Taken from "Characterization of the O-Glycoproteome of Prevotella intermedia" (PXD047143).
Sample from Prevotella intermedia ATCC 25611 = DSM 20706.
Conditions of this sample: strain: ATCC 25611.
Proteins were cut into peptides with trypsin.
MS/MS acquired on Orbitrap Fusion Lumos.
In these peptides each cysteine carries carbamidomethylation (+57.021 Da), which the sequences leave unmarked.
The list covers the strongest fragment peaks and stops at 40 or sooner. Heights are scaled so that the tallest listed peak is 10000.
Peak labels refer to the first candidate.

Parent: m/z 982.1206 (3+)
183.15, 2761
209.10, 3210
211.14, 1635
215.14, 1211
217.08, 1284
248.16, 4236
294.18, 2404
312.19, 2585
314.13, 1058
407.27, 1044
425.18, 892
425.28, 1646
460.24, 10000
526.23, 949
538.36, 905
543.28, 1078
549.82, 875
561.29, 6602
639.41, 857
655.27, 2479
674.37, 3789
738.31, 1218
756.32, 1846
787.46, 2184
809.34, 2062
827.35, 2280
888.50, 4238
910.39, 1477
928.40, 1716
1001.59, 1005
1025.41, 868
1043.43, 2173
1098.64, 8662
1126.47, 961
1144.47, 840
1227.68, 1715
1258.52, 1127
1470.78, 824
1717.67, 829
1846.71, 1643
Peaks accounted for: int PI-CO = 183.15, b2 = 209.10, int PI = 211.14, int IT = 215.14, int SE = 217.08, y2 = 248.16, int PIT-H2O = 294.18, int PIT = 312.19, int TPD = 314.13, b4 = 425.18, int PITI = 425.28, y4 = 460.24, b5 = 526.23, int PITII = 538.36, y5-H2O = 543.28, y10(2+) = 549.82, y5 = 561.29, int PITIIT = 639.41, b6 = 655.27, y6 = 674.37, b7-H2O = 738.31, b7 = 756.32, y7 = 787.46, b8-H2O = 809.34, b8 = 827.35, y8 = 888.50, b9-H2O = 910.39, b9 = 928.40, y9 = 1001.59, b10-H2O = 1025.41, b10 = 1043.43, y10 = 1098.64, b11-H2O = 1126.47, b11 = 1144.47, y11 = 1227.68, b12 = 1258.52, y14 = 1470.78, b17 = 1717.67, b18 = 1846.71
Rank 1: AHSETETATDTNSEDGAEPITIITPDTK [0.99]
PTMs: none | Elemental formula: C121H194N32O53 | Monoisotopic mass: 2943.3469 Da | Backbone bonds with an ion: 20 of 27 | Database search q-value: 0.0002 | Measured neutral mass: 2943.340 Da | Cleavage: one end was not made by the enzyme | Stretches of unproven order: A1-H2, S3-E4, S13-E14, D15-A17, P25-D26, T27-K28